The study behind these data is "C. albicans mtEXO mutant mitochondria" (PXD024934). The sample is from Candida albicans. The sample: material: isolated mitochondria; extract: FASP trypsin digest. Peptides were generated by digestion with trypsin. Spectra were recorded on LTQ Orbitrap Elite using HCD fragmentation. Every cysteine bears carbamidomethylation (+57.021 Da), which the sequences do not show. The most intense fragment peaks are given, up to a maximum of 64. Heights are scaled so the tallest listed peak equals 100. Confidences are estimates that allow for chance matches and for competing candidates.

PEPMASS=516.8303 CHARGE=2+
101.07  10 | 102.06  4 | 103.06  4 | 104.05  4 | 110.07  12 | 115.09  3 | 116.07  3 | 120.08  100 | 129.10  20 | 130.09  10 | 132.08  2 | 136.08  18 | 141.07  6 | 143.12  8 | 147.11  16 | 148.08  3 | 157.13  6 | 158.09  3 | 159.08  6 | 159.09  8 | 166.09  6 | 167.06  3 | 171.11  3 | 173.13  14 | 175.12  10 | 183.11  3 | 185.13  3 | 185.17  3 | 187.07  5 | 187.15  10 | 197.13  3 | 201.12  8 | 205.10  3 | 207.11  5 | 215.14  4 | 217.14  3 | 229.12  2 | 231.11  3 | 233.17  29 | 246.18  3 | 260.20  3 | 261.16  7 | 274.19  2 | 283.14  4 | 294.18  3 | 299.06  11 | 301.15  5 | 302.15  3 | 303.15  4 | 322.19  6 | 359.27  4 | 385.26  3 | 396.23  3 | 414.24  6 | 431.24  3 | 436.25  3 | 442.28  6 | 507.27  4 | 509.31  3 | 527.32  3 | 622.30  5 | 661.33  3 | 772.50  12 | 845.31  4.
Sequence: FLGGSVILVK
Certainty: 90%
PTMs: none; Monoisotopic mass: 1031.6379 Da; Precursor mass error: +7.9 ppm; Bond coverage: 4 of 9; Taxon: Candida albicans
Fragment matches:
101.07  10 ? | 102.06  4 ? | 103.06  4 ? | 104.05  4 ? | 110.07  12 ? | 115.09  3 ? | 116.07  3 ? | 120.08  100 Imm-F | 129.10  20 y1-H2O | 130.09  10 y1-NH3 | 132.08  2 ? | 136.08  18 ? | 141.07  6 ? | 143.12  8 ? | 147.11  16 y1 | 148.08  3 ? | 157.13  6 ? | 158.09  3 ? | 159.08  6 ? | 159.09  8 ? | 166.09  6 ? | 167.06  3 ? | 171.11  3 ? | 173.13  14 ? | 175.12  10 ? | 183.11  3 ? | 185.13  3 ? | 185.17  3 ? | 187.07  5 ? | 187.15  10 ? | 197.13  3 ? | 201.12  8 ? | 205.10  3 ? | 207.11  5 ? | 215.14  4 ? | 217.14  3 ? | 229.12  2 ? | 231.11  3 ? | 233.17  29 a2 | 246.18  3 y2 | 260.20  3 ? | 261.16  7 b2 | 274.19  2 ? | 283.14  4 ? | 294.18  3 ? | 299.06  11 ? | 301.15  5 GGSV internal | 302.15  3 ? | 303.15  4 ? | 322.19  6 ? | 359.27  4 y3 | 385.26  3 ? | 396.23  3 ? | 414.24  6 ? | 431.24  3 ? | 436.25  3 ? | 442.28  6 ? | 507.27  4 ? | 509.31  3 ? | 527.32  3 ? | 622.30  5 ? | 661.33  3 ? | 772.50  12 y8 | 845.31  4 ?.